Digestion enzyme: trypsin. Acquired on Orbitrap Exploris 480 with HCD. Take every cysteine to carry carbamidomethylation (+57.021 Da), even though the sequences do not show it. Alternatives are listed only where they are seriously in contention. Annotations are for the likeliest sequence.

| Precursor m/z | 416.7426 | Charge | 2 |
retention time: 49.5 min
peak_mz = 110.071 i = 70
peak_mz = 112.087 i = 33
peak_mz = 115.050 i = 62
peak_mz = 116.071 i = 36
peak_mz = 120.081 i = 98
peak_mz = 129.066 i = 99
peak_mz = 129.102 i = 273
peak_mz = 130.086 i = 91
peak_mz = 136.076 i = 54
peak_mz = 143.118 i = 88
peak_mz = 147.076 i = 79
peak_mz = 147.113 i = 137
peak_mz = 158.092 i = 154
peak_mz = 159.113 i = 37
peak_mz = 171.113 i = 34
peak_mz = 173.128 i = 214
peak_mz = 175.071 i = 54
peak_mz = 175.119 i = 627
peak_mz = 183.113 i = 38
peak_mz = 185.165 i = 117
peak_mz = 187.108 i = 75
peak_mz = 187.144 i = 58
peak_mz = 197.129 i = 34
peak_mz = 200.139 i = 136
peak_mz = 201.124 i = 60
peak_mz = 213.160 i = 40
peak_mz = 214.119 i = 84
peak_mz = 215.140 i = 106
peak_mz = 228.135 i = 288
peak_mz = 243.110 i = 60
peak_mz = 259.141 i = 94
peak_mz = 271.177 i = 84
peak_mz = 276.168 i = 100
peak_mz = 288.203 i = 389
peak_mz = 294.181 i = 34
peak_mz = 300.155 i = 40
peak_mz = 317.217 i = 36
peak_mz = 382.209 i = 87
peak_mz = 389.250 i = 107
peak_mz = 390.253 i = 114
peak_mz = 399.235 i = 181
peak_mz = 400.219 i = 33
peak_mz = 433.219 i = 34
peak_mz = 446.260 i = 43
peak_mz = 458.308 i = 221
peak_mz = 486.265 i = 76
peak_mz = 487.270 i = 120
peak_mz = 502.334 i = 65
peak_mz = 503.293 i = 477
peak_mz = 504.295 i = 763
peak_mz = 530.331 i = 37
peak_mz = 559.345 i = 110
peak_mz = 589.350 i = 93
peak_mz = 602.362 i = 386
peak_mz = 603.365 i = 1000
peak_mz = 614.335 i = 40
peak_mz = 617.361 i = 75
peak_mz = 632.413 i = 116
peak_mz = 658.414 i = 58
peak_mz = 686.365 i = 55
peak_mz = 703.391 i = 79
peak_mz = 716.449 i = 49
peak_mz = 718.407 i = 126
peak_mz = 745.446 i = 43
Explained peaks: 147.113 [y1+]; 317.217 [y3+]; 446.260 [y4+]; 559.345 [y5+]; 658.414 [y6+]; 745.446 [y7+]; 175.071 [b2+]; 686.365 [b7+]; 129.102 [y1-H2O+]; 130.086 [y1-NH3+]; 147.076 [a2+]
Call: SSVLEGIK
Estimated confidence: 0.90
Not ruled out: -
Formula: C36H65N9O13; Calculated monoisotopic mass: 831.4702 Da; Mass error: +0.6 ppm; Bond coverage: 6 of 7; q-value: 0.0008; Observed mass: 831.471 Da; Specificity: one end was not made by the enzyme; Order not shown by the fragments: G6-I7